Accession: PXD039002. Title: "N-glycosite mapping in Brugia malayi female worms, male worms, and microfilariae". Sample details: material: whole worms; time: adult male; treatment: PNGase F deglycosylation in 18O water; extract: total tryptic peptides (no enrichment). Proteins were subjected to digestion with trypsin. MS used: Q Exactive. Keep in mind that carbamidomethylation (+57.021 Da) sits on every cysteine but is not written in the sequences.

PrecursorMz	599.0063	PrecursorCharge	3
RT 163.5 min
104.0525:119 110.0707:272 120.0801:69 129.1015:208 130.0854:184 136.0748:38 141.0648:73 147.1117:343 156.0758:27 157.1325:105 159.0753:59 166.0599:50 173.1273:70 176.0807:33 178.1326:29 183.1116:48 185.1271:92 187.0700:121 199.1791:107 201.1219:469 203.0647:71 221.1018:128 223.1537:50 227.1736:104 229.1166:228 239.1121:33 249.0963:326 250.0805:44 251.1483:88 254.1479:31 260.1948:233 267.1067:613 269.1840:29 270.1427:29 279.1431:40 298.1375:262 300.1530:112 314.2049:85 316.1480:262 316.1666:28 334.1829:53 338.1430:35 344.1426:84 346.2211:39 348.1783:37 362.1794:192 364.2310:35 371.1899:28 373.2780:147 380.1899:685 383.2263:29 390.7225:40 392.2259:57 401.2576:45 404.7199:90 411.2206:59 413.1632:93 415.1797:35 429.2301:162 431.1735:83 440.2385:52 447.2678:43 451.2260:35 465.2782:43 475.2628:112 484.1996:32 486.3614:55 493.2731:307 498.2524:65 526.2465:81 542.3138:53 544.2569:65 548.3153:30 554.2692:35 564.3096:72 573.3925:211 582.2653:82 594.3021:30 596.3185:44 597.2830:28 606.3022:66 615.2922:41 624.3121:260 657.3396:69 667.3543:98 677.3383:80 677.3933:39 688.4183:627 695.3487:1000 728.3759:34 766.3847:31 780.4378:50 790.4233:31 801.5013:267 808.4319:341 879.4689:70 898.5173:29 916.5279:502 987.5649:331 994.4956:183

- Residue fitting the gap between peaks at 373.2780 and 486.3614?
  The match is leucine or isoleucine (L/I): gap 113.0834, residue mass 113.0841.

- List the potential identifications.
  EHLLMALADLDSLLIK - 99%

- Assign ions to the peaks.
  * 147.11 = y1
* 260.19 = y2
* 373.28 = y3
* 486.36 = y4
* 573.39 = y5
* 688.42 = y6
* 801.50 = y7
* 401.26 = y7++
* 916.53 = y8
* 987.56 = y9
* 267.11 = b2
* 380.19 = b3
* 493.27 = b4
* 624.31 = b5
* 695.35 = b6
* 348.18 = b6++
* 808.43 = b7
* 404.72 = b7++
* 879.47 = b8
* 440.24 = b8++
* 994.50 = b9
* 129.10 = y1-H2O
* 130.09 = y1-NH3
* 898.52 = y8-H2O
* 542.31 = y10-NH3++
* 249.10 = b2-H2O
* 362.18 = b3-H2O
* 475.26 = b4-H2O
* 606.30 = b5-H2O
* 677.34 = b6-H2O
* 790.42 = b7-H2O
* 239.11 = a2
* 465.28 = a4
* 596.32 = a5
* 667.35 = a6
* 780.44 = a7
* 157.13 = internal AL-CO
* 159.08 = internal AD-CO
* 173.13 = internal SL-CO
* 183.11 = internal SL-H2O
* 185.13 = internal AL
* 187.07 = internal AD
* 199.18 = internal LL-CO
* 201.12 = internal SL
* 203.06 = internal DS
* 223.15 = internal HL-CO
* 227.17 = internal LL
* 229.12 = internal DL
* 251.15 = internal HL
* 298.14 = internal LDS-H2O
* 300.15 = internal LAD
* 314.20 = internal SLL
* 316.15 = internal LDS
* 316.17 = internal LMA
* 344.14 = internal DLD
* 364.23 = internal HLL
* 371.19 = internal ALAD
* 415.18 = internal ADLD
* 429.23 = internal LDSL
* 431.17 = internal DLDS
* 104.05 = immonium M
* 110.07 = immonium H